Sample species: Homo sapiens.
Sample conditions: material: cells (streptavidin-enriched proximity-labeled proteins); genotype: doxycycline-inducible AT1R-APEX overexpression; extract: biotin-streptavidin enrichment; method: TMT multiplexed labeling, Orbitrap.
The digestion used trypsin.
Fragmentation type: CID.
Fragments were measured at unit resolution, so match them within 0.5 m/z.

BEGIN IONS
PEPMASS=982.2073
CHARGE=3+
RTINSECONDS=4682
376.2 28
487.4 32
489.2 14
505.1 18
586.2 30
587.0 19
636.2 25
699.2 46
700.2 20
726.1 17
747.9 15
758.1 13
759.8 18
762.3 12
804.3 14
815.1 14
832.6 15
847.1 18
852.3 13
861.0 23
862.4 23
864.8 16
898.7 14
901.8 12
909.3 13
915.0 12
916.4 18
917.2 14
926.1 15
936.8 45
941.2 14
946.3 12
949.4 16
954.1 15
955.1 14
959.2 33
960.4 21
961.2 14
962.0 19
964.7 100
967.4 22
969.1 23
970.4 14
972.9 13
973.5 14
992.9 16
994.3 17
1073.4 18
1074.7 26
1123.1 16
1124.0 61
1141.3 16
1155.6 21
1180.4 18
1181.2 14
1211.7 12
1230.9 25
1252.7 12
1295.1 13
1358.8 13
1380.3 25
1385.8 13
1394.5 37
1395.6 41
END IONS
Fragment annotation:
y1 376.2
y3 636.2
y5 862.4
y6 959.2
y7 1073.4
y10++ 726.1
y12++ 847.1
y17++ 1124.0
y18++ 1180.4
b2 487.4
b3 586.2
b4 699.2
b6 909.3
b9 1252.7
b11++ 747.9
b12++ 804.3
b13++ 861.0
b14++ 936.8
y2-H2O 489.2
b4 M+1 700.2
Proposed sequence: (tmt)-QEVLPLTLELEILENPPEEMK(tmt) plus a sodium ion in place of a proton (+21.982 Da), site not determined
Estimated probability: 90%
Also possible: none
From protein: Eukaryotic translation initiation factor 4 gamma 3 (EIF4G3, O43432)
Protein's organism: Homo sapiens
Observed mass: 2943.600 Da